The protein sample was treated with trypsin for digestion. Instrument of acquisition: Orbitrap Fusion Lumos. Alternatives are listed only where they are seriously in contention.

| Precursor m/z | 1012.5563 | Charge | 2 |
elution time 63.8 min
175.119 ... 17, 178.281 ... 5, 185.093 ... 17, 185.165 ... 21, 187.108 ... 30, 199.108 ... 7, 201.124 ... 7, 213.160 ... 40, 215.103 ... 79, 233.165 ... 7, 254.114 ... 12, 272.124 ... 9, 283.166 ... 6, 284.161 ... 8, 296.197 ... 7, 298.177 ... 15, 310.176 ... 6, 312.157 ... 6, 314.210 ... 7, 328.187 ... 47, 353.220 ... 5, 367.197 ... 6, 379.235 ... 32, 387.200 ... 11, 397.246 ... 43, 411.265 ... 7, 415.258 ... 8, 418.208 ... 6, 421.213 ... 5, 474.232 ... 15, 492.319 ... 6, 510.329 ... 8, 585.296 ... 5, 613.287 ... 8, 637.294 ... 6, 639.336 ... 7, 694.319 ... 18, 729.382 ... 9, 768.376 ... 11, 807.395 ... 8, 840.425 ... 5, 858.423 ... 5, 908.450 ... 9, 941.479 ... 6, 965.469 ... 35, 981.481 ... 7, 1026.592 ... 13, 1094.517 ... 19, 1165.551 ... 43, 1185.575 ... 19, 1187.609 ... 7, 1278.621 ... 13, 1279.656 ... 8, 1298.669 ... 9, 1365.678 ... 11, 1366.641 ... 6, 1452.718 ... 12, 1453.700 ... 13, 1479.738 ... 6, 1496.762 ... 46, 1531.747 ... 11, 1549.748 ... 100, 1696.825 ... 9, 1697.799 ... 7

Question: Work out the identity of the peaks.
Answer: y2 310.176, y5 639.336, y6 768.376, y8 981.481, y10 1185.575, y11 1298.669, y13 1496.762, b2 213.160, b3 314.210, b4 415.258, y3-18 421.213, y13-17 1479.738, b3-18 296.197, b4-18 397.246, b5-18 510.329, a2 185.165, int GFNV 418.208

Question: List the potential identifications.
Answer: IVTTIPTIGFNVETVEYK
Estimated probability: 99%
Competing matches: none

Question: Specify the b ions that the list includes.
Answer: b2, b3 and b4.

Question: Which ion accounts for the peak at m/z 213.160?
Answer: The peak at m/z 213.160 is the ion b2, which here means the first 2 residues (IV), charge 1+.

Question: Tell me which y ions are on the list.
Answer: y2, y5, y6, y8, y10, y11 and y13.